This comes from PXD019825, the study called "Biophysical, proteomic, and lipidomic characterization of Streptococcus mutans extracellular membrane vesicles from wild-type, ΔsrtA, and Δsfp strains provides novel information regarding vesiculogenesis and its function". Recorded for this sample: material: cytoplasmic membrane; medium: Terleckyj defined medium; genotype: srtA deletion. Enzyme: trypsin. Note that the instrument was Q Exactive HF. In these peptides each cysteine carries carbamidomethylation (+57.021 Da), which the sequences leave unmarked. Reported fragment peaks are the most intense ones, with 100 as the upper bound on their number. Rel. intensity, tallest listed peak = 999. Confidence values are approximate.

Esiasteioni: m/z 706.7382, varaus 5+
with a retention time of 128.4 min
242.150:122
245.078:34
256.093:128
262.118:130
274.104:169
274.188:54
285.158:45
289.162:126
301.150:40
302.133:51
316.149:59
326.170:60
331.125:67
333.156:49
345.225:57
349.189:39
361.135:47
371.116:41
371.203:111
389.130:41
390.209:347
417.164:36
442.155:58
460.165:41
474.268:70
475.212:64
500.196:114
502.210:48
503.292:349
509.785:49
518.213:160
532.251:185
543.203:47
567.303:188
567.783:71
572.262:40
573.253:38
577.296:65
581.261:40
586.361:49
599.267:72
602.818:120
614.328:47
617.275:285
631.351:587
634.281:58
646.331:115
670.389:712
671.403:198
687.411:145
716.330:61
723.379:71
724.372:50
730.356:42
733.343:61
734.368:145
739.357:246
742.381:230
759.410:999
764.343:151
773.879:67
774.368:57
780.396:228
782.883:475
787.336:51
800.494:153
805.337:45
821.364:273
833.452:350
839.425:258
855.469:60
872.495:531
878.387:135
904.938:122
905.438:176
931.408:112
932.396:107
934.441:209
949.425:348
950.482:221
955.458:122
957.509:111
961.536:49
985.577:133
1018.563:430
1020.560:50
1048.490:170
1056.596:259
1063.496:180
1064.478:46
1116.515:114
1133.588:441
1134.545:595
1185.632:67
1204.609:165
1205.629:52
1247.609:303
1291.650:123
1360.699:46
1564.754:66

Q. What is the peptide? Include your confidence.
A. SEVSDVFNAVIDGTDATMLSGESAN[Deamidated]GKYPVEAVR
P(correct): 99%

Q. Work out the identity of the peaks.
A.
- 274.188: y(2) +VR
- 345.225: y(3) +A
- 474.268: y(4) +E
- 670.389: y(6) +PV
- 833.452: y(7) +Y
- 961.536: y(8) +K
- 1018.563: y(9) +G
- 509.785: y(9)++
- 1133.588: y(10) +N[Deamidated]
- 567.303: y(10)++
- 1204.609: y(11) +A
- 602.818: y(11)++
- 1291.650: y(12) +S
- 646.331: y(12)++
- 739.357: y(14)++ +GE
- 1564.754: y(15) +S
- 782.883: y(15)++
- 839.425: y(16)++ +L
- 904.938: y(17)++ +M
- 955.458: y(18)++ +T
- 316.149: b(3) +SEV
- 518.213: b(5) +SD
- 617.275: b(6) +V
- 764.343: b(7) +F
- 878.387: b(8) +N
- 949.425: b(9) +A
- 1048.490: b(10) +V
- 730.356: y(14)-H2O++
- 773.879: y(15)-H2O++
- 774.368: y(15)-NH3++
- 500.196: b(5)-H2O
- 599.267: b(6)-H2O
- 931.408: b(9)-H2O
- 932.396: b(9)-NH3
- 256.093: int. DGT-H2O
- 274.104: int. DGT
- 301.150: int. N[Deamidated]GK
- 302.133: int. VSD
- 326.170: int. PVE
- 331.125: int. SAN[Deamidated]G
- 333.156: int. FNA
- 361.135: int. SGES
- 389.130: int. DGTD
- 905.438: y(17)++ iso1

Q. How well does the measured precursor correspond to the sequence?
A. Calculated m/z: 706.7386; error: -0.6 ppm.

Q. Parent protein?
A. Pyruvate kinase (pyk, A0AAX1K3G1), residues 321 to 354.